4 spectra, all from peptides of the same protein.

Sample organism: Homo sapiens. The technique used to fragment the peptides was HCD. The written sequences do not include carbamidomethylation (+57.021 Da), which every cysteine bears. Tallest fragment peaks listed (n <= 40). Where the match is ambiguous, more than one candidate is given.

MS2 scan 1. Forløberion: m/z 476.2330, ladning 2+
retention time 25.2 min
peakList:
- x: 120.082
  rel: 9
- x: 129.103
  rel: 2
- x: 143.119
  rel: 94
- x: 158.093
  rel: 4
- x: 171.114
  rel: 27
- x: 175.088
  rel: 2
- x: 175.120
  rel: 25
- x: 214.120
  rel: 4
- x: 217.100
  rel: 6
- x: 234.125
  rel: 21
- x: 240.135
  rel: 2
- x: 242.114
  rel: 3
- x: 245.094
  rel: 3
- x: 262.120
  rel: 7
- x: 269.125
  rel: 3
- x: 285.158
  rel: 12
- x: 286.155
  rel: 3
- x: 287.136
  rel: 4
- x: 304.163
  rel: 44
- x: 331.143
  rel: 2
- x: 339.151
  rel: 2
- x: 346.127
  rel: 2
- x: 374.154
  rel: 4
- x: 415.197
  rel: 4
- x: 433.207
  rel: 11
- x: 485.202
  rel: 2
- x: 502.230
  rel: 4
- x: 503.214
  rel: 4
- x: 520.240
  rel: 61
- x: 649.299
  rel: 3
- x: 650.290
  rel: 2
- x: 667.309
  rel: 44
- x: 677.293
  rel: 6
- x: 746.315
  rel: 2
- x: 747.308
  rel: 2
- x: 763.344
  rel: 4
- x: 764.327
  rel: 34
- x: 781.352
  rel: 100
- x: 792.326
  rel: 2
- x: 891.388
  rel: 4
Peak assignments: 175.120: y1, 304.163: y2, 433.207: y3, 520.240: y4, 667.309: y5, 781.352: y6, 171.114: b2, 285.158: b3, 158.093: y1-NH3, 286.155: y2-H2O, 287.136: y2-NH3, 503.214: y4-NH3, 649.299: y5-H2O, 763.344: y6-H2O, 764.327: y6-NH3, 415.197: b4-NH3, 502.230: b5-NH3, 143.119: a2, 214.120: int(VN), 234.125: int(NF-CO), 262.120: int(NF), 346.127: int(SEE), 120.082: immonium F
Potential peptides:
  AVNFSEER - secure, 99%

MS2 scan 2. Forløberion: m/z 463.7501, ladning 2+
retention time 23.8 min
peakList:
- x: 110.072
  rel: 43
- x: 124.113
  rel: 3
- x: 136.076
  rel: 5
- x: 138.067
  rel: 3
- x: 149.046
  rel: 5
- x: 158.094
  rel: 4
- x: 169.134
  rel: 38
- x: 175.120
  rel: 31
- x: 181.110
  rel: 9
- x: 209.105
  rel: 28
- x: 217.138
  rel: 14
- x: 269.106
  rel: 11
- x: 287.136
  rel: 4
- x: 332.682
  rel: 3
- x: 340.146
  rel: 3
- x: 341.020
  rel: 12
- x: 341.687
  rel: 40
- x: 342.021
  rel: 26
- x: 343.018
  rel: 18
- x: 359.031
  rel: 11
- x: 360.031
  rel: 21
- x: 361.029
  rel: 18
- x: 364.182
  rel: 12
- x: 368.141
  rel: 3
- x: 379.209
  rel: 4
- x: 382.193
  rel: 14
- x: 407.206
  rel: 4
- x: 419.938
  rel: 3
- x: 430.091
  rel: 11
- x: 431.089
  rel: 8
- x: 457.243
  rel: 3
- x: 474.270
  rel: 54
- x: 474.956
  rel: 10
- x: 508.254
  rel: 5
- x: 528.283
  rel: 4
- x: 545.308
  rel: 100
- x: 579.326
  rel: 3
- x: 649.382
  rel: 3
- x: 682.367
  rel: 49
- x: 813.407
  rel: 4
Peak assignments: 175.120: y1, 474.270: y4, 545.308: y5, 682.367: y6, 341.687: y6^2, 813.407: y7, 407.206: y7^2, 382.193: b3, 158.094: y1-NH3, 287.136: y2-NH3, 457.243: y4-NH3, 528.283: y5-NH3, 332.682: y6-H2O^2, 364.182: b3-H2O, 217.138: a2, 181.110: int(HA-CO), 209.105: int(HA), 340.146: int(MHA), 379.209: int(HAGL), 110.072: immonium H
Potential peptides:
  LMHAGLER - secure, 99%

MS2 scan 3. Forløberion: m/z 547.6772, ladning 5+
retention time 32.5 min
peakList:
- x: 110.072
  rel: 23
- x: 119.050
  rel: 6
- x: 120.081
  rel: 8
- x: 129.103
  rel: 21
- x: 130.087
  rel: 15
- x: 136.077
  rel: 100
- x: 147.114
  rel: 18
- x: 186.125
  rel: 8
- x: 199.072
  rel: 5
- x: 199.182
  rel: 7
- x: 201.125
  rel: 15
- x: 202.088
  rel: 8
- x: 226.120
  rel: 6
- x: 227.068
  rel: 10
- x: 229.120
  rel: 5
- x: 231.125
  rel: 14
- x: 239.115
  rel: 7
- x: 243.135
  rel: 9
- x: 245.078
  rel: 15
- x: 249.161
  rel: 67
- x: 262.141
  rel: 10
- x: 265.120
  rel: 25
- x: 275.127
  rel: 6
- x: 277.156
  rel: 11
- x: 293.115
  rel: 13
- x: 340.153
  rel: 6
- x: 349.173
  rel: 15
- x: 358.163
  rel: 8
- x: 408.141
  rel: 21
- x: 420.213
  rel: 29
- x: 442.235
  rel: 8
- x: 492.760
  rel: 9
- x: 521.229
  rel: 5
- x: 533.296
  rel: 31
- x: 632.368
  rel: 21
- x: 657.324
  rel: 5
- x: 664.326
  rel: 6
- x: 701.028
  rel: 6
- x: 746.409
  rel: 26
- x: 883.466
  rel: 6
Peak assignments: 147.114: y1, 262.141: y2, 349.173: y3, 420.213: y4, 533.296: y5, 632.368: y6, 746.409: y7, 883.466: y8, 442.235: y8^2, 492.760: y9^2, 701.028: y19^3, 277.156: b2, 521.229: b4, 129.103: y1-H2O, 130.087: y1-NH3, 249.161: a2, 186.125: int(GK), 201.125: int(DI-CO), 227.068: int(ED-H2O), 229.120: int(DI), 239.115: int(TH), 243.135: int(LE), 245.078: int(ED), 265.120: int(YE-CO), 275.127: int(HH), 293.115: int(YE), 340.153: int(EDI-H2O), 358.163: int(EDI), 408.141: int(YED), 110.072: immonium H, 136.077: immonium Y
Potential peptides:
  LYEDILEGKHHQASETHNVIASDK - secure, 99%

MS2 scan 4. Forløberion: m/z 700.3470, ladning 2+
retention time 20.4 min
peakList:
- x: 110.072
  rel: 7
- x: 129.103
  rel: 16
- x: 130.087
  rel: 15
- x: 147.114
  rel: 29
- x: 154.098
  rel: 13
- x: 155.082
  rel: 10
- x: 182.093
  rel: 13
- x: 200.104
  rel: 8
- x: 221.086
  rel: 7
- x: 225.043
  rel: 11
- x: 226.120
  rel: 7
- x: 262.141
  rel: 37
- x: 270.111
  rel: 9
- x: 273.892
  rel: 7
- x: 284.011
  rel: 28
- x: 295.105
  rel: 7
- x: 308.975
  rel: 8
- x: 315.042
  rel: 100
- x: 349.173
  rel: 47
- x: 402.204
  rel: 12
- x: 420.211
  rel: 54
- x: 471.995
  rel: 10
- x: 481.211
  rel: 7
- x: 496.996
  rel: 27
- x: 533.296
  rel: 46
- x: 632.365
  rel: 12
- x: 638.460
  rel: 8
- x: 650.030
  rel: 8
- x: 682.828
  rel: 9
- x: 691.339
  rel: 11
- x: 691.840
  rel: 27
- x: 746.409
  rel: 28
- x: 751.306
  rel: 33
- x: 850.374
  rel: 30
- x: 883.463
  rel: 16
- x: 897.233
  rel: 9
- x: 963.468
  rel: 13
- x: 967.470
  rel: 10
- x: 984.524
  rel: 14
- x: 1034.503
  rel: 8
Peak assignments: 147.114: y1, 262.141: y2, 349.173: y3, 420.211: y4, 533.296: y5, 632.365: y6, 746.409: y7, 883.463: y8, 984.524: y9, 200.104: b2, 129.103: y1-H2O, 130.087: y1-NH3, 402.204: y4-H2O, 182.093: b2-H2O, 270.111: b3-NH3, 751.306: b7-NH3, 850.374: b8-NH3, 963.468: b9-NH3, 1034.503: b10-NH3, 691.339: precursor-H2O^2, 691.840: precursor-NH3^2, 110.072: immonium H
Potential peptides:
  QASETHNVIASDK - secure, 99%

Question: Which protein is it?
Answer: Zinc transporter ZIP9 (SLC39A9, Q9NUM3).

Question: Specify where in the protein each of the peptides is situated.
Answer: AVNFSEER (27-34), LYEDILEGKHHQASETHNVIASDK (62-85), QASETHNVIASDK (73-85), LMHAGLER (197-204).

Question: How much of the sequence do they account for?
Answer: The peptides cover 40 of the 307 residues, i.e. 13%.